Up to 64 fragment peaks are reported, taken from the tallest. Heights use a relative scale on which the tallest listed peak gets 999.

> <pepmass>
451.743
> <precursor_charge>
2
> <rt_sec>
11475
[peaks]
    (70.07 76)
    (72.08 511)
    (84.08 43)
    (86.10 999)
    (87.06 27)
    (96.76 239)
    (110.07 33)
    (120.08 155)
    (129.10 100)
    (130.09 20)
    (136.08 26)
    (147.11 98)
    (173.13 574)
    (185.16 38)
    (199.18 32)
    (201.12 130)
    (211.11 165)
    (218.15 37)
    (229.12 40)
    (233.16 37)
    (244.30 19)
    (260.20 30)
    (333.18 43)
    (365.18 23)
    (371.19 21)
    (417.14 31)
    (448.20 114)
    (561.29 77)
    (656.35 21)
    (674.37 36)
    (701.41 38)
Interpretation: IDLIDDAK
Match probability: 99%
Modifications: none
Calculated monoisotopic mass: 901.4757 Da
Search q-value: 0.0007
Protein: Ras-related protein Rab-23 (TRIADDRAFT_58283, B3S1G6)
Observed mass: 901.471 Da
Residues whose order the peaks leave open: I1-D2
Peak identities: 84.08 Imm-K-NH3; 86.10 Imm-L/I; 129.10 y(1)-H2O; 130.09 y(1)-NH3; 147.11 y(1); 201.12 a(2); 211.11 b(2)-H2O; 218.15 y(2); 229.12 b(2); 333.18 y(3); 448.20 y(4); 561.29 y(5); 656.35 y(6)-H2O; 674.37 y(6)

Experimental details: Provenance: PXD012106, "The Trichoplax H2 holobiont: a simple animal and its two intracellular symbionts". The sample derives from Trichoplax sp. H2. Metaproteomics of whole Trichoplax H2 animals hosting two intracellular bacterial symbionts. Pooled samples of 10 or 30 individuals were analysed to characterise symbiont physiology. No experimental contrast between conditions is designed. The sample: material: whole animals. Proteolysis: trypsin. The spectra come from Q Exactive, and fragmentation was by HCD.